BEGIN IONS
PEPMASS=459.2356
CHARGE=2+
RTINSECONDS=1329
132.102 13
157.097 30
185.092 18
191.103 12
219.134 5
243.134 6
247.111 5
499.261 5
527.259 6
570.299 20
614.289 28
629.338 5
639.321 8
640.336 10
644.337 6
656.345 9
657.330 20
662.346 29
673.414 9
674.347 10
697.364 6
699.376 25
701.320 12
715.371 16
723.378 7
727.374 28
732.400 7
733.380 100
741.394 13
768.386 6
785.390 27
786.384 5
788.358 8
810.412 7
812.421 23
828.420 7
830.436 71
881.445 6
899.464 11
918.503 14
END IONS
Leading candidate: SPASRDITA [probable]
PTMs: none
Calculated monoisotopic mass: 916.4614 Da
Precursor error: -5.2 ppm
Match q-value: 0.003
From protein: 3'-5' exoribonuclease HELZ2 (HELZ2, Q9BYK8)
Residues: 1253-1261
Observed mass: 916.457 Da
Order taken from the database: S4-R5
Peak assignments:
* 157.097 = a2
* 185.092 = b2
* 191.103 = y2
* 499.261 = b5
* 527.259 = int. PASRD
* 614.289 = b6
* 640.336 = int. PASRDI
* 644.337 = y6-H2O
* 662.346 = y6
* 699.376 = a7
* 715.371 = y7-H2O
* 727.374 = b7
* 733.380 = y7
* 810.412 = b8-H2O
* 812.421 = y8-H2O
* 828.420 = b8
* 830.436 = y8

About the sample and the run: The sample is from Homo sapiens. Conditions of this sample: strain: C1R.B*07:02; material: B-lymphoblastoid cells; genotype: transfected with HLA-B*07:02; treatment: uninfected; extract: HLA class I peptides immunopurified with W6/32 antibody; fraction: pool 6. Undigested sample; no protease applied. The peptides were measured on Q Exactive.